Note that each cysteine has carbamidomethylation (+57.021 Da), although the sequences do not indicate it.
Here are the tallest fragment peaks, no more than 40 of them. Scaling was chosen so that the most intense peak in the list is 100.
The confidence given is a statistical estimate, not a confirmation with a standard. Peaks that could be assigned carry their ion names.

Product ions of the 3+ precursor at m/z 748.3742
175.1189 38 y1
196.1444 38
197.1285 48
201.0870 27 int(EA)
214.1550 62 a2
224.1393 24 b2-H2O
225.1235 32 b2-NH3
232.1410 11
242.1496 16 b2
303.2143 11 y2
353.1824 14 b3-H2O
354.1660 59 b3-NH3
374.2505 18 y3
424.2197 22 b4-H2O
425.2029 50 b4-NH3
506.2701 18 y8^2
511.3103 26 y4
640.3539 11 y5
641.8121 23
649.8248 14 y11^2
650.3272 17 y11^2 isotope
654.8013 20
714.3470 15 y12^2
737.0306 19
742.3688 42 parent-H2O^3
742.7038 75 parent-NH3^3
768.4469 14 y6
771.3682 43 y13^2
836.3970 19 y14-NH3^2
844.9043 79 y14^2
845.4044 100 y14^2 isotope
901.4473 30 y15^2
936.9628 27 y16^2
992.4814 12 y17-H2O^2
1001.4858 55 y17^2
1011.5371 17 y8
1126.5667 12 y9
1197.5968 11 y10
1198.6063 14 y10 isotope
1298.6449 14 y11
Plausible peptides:
  QIEAIFNETADNEKEHAKR (0.99)
Modifications: none; Error: +1.3 ppm; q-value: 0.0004; Taxon: Acetivibrio thermocellus; Order taken from the database: Q1-I2, N12-E13

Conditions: The sample was digested using trypsin. These are HCD spectra acquired on Q Exactive.